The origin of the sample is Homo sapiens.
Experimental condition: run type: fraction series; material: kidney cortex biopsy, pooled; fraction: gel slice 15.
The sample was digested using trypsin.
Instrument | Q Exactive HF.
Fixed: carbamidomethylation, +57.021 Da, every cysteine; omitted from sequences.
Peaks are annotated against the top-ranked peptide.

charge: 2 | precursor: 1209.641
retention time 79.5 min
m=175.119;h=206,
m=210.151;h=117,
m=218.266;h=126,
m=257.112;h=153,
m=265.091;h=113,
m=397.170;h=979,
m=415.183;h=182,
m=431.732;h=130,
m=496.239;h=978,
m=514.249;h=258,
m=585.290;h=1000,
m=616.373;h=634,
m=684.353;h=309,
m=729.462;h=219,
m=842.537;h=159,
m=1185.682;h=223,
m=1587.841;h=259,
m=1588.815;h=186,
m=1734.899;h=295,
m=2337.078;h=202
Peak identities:
ion	m/z
y1	175.12
y5	616.37
y6	729.46
y7	842.54
y10	1185.68
y13	1587.84
y14	1734.90
b2	257.11
b4	415.18
b5	514.25
b6	585.29
b7	684.35
b4-H2O	397.17
b5-H2O	496.24
ID: (ac)-VDASVAVFCEIQNTLINTLIR (prob. 0.90)
Mods: acetylation on the N-terminus
Calculated mass: 2417.2624 Da
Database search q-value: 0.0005
Source protein: Short/branched chain specific acyl-CoA dehydrogenase, mitochondrial (ACADSB, P45954)
Organism: Homo sapiens
Stretches of unproven order: V1-D2, A3-S4, C9-I11, Q12-T14, N17-I20